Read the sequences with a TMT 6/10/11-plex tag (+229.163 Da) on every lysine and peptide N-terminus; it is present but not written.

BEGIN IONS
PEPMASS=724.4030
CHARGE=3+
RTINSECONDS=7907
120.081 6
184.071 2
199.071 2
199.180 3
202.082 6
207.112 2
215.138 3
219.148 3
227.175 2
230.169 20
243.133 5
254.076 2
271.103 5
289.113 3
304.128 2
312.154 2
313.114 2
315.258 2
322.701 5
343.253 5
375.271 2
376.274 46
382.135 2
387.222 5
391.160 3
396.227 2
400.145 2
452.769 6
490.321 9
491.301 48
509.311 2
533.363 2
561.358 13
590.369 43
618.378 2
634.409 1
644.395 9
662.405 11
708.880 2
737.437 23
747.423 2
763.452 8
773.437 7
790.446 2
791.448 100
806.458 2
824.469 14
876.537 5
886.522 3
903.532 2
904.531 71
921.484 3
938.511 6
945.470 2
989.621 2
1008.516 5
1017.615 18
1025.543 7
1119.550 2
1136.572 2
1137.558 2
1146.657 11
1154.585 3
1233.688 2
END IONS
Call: LFATELLESNSFVDK
Conf.: 99%
PTMs: only the fixed ones | Molecular formula: C94[13C]8H161N19[15N]2O30 | Mass error: -2.6 ppm | Backbone bonds with an ion: 14 of 14 | Source protein: FI23914p1 (HIPP1, Q9VPB0) | Species: Drosophila melanogaster | Observed mass: 2170.187 Da | Order taken from the database: none
Fragment annotation: [(791.448, "b5"), (904.531, "b6"), (491.301, "y2"), (376.274, "y1"), (590.369, "y3"), (737.437, "y4"), (230.169, "whole tag"), (1017.615, "b7"), (824.469, "y5"), (561.358, "b3"), (662.405, "b4"), (1146.657, "b8"), (490.321, "b2"), (644.395, "b4-H2O"), (763.452, "a5"), (773.437, "b5-H2O"), (1025.543, "y7"), (120.081, "imm. F"), (202.082, "internal SN"), (938.511, "y6"), (343.253, "b1"), (243.133, "internal EL"), (271.103, "internal SNS-H2O"), (1008.516, "y7-NH3"), (876.537, "a6"), (1154.585, "y8"), (921.484, "y6-NH3"), (215.138, "internal EL-CO"), (886.522, "b6-H2O"), (289.113, "internal SNS"), (199.180, "internal LL-CO"), (315.258, "a1"), (1233.688, "b9"), (1136.572, "y8-H2O"), (227.175, "internal LL"), (1137.558, "y8-NH3"), (184.071, "internal SN-H2O"), (806.458, "y5-H2O"), (533.363, "a3"), (989.621, "a7"), (634.409, "a4")]

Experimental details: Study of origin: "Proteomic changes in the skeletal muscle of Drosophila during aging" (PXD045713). Biological source: Drosophila melanogaster. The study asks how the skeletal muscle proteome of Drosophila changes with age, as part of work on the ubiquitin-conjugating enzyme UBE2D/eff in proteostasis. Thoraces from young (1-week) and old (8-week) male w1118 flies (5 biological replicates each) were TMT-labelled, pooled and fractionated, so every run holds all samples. Recorded for this sample: run type: fraction series; strain: w1118; material: thorax (skeletal muscle), male; mixed conditions: age 1 week and 8 weeks; fraction: 3. The protein sample was treated with trypsin for digestion. The mass spectrometer used was Orbitrap Fusion, with HCD as the fragmentation method.